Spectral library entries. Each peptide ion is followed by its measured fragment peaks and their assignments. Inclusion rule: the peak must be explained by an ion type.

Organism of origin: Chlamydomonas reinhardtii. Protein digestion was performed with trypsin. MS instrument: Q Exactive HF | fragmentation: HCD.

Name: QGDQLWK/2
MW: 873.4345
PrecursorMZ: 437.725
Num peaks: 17
101.072 393 a(1)
129.102 979 y(1)-H2O
130.086 807 y(1)-NH3
147.113 999 y(1)
158.092 250 a(2)
159.092 774 immonium W
169.061 202 b(2)-NH3
283.104 216 b(3)-H2O
284.086 257 b(3)-NH3
301.114 401 b(3)
316.167 157 y(2)-NH3
333.193 585 y(2)
411.161 295 b(4)-H2O
412.145 333 b(4)-NH3
428.719 243 p-H2O^2+
524.247 363 b(5)-H2O
557.312 209 y(4)-NH3
Certainty: 0.95

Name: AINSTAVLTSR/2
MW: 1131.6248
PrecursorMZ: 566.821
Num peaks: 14
157.134 999 a(2)
175.119 196 y(1)
185.129 366 b(2)
245.128 176 y(2)-NH3
262.152 104 y(2)
299.172 122 b(3)
363.197 116 y(3)
476.284 263 y(4)
575.352 217 y(5)
646.391 328 y(6)
747.436 263 y(7)
834.466 290 y(8)
931.477 105 y(9)-NH3
948.510 595 y(9)
Certainty: 0.99